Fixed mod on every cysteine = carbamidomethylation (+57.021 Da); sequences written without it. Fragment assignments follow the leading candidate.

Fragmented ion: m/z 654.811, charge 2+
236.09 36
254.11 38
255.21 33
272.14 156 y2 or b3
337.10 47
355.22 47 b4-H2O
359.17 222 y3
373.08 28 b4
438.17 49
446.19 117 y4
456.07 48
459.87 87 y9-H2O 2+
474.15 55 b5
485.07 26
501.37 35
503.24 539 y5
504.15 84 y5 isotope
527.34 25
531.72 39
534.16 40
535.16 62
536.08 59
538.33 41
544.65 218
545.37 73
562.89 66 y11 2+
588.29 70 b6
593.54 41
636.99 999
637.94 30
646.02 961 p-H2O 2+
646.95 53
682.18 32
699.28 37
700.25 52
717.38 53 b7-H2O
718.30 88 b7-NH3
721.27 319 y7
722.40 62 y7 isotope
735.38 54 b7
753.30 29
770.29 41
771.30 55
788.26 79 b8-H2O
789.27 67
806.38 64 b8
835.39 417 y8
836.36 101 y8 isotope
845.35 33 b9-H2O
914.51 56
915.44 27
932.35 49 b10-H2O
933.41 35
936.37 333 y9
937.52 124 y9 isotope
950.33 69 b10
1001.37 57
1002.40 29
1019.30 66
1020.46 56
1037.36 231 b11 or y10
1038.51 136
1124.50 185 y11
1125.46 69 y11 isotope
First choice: SPSTTNFAGSSPR
Probability correct: 99%
Elemental formula: C54H85N17O21 | Monoisotopic mass: 1307.6106 Da | Bonds covered: 8 of 12 | Precursor neutral mass: 1307.607 Da | Cleavage: one end was not made by the enzyme | Order taken from the database: S1-P2, S3-T4, S11-R13

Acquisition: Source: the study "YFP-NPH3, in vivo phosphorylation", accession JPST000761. Sample organism: Arabidopsis thaliana. Sample details: genotype: transgenic YFP-NPH3; extract: GFP-Trap immunoprecipitate. Cleaved with trypsin. Data acquired on LTQ Orbitrap. Expect fragment mass errors of up to 0.5 m/z.